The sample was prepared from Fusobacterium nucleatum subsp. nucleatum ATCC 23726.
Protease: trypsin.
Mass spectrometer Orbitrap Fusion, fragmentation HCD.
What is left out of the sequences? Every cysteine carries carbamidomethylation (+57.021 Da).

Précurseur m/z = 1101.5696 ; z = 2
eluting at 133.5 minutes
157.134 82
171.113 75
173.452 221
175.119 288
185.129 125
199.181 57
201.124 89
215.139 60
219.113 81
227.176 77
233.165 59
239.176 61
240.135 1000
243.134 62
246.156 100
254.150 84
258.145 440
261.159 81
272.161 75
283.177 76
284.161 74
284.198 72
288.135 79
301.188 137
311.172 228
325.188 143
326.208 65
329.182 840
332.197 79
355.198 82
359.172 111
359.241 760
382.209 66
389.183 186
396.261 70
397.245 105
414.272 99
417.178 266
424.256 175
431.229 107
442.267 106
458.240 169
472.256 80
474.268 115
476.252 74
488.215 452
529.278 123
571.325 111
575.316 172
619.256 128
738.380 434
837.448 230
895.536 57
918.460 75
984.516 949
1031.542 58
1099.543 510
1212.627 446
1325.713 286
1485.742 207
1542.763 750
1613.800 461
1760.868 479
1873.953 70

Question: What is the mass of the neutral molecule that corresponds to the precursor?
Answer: Take the m/z, subtract 1.00728, multiply what remains by 2, and you get 2201.125 Da.

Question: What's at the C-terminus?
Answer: Arginine (R).

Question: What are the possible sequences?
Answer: GTVAIFAGCLLDFVYTDLAR
Confidence: secure
Not ruled out: n/a

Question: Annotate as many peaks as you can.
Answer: 175.119 = y1 | 246.156 = y2 | 359.241 = y3 | 474.268 = y4 | 575.316 = y5 | 738.380 = y6 | 837.448 = y7 | 984.516 = y8 | 1099.543 = y9 | 1212.627 = y10 | 1325.713 = y11 | 1485.742 = y12 | 1542.763 = y13 | 1613.800 = y14 | 1760.868 = y15 | 1873.953 = y16 | 258.145 = b3 | 329.182 = b4 | 442.267 = b5 | 240.135 = b3-H2O | 311.172 = b4-H2O | 424.256 = b5-H2O | 571.325 = b6-H2O | 301.188 = a4 | 414.272 = a5 | 157.134 = int AI-CO | 171.113 = int VA | 185.129 = int AI | 199.181 = int LL-CO | 201.124 = int TV | 219.113 = int FA | 227.176 = int LL | 233.165 = int IF-CO | 254.150 = int TVA-H2O | 261.159 = int IF | 272.161 = int TVA | 284.198 = int VAI | 332.197 = int AIF

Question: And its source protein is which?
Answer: Putative iron-sulfur cluster-binding protein (HMPREF0397_1653, D5REL8), residues 475 to 494.

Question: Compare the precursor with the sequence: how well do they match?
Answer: Error +2.5 ppm vs. calculated m/z 1101.5668.

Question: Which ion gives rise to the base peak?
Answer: The peak at m/z 240.135 belongs to b3-H2O, i.e. the first 3 residues (GTV), charge 1+ after loss of water.